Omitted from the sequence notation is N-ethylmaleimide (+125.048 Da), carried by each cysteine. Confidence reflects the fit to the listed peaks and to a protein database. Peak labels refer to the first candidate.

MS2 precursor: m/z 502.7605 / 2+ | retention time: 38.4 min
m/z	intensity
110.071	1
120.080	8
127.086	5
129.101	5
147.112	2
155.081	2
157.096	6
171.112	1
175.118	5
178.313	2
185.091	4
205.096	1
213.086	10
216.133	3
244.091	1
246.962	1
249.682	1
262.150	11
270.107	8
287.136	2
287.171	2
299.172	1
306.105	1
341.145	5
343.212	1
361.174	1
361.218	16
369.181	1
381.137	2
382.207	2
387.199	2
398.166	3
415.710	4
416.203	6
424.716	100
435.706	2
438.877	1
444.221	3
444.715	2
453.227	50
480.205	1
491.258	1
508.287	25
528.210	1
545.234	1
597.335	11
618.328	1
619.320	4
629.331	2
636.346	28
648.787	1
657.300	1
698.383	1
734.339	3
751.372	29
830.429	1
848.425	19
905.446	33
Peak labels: 120.08 is imm. F, 127.09 is internal GP-CO, 129.10 is a2, 155.08 is internal GP, 157.10 is b2, 175.12 is y1, 185.09 is internal PD-CO, 213.09 is internal PD, 244.09 is internal DQ, 262.15 is y2, 270.11 is internal GPD, 341.15 is internal PDQ, 343.21 is y3-H2O, 361.22 is y3, 398.17 is internal GPDQ, 415.71 is y7-H2O^2, 416.20 is y7-NH3^2, 424.72 is y7^2, 444.22 is y8-H2O^2, 444.72 is y8-NH3^2, 453.23 is y8^2, 480.21 is b5-NH3, 491.26 is y4-NH3, 508.29 is y4, 618.33 is y5-H2O, 619.32 is y5-NH3, 636.35 is y5, 734.34 is y6-NH3, 751.37 is y6, 848.43 is y7, 905.45 is y8
Peptide candidates:
1. VGPDQFVSR 99%
Mods: none
Molecular formula: C44H69N13O14
Precursor mass error: -2.2 ppm
Bond coverage: 8 of 8
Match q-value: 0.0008
Neutral mass: 1003.506 Da
Order not shown by the fragments: none

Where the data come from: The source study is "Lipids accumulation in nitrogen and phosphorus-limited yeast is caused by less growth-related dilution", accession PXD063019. Species in the dataset: Yarrowia lipolytica and Rhodotorula toruloides. Conditions of this sample: strain: IFO0880; material: cells; method: label-free data-dependent acquisition, Orbitrap Fusion Lumos. The proteins had been digested by trypsin. The peptide ions were fragmented by HCD.